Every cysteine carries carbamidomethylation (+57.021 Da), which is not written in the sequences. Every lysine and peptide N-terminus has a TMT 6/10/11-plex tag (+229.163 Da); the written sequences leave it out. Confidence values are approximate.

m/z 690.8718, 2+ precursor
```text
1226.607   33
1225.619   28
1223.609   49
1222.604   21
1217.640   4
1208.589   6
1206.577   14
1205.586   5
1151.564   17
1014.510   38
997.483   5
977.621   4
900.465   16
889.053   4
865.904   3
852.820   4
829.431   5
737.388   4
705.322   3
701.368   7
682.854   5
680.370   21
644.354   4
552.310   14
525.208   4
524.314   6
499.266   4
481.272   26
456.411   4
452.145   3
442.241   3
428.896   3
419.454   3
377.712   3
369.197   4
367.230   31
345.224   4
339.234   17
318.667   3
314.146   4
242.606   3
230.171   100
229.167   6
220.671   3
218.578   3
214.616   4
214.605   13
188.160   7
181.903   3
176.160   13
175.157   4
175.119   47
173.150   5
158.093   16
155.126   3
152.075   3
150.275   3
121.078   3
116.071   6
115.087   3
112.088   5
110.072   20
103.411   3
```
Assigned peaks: intact tag at 230.171; y_1 at 175.119; y_10 at 1014.510; b_1 at 367.230; b_2 at 481.272; b_4 at 680.370; imm(H) at 110.072; a_1 at 339.234; y_1-NH3 at 158.093; y_9 at 900.465; b_3 at 552.310; y_7 at 701.368; a_3 at 524.314; y_8 at 829.431; y_10-NH3 at 997.483; imm(R-NH3) at 112.088; b_5 at 737.388; y_5-NH3 at 499.266; y_6 at 644.354; b_5^2 at 369.197; int(NAQ) at 314.146; y_3 at 345.224; y_4-NH3 at 442.241
Hits:
* HNAQGQGNGLR, secure
PTMs: only the fixed ones | Explained intensity: 56% | Bonds covered: 7 of 10 | Source protein: Protein phosphatase 1A (Ppm1a, P49443) | Protein positions: 13-23 | Protein's organism: Mus musculus | Neutral mass: 1379.729 Da | Order not fixed by the main ion series: Q6-N8, G9-L10

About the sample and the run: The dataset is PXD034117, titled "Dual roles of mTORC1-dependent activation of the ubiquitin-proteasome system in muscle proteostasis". organism=Mus musculus. Experimental condition: material: skeletal muscle. For digestion, trypsin was used. Run on Q Exactive HF.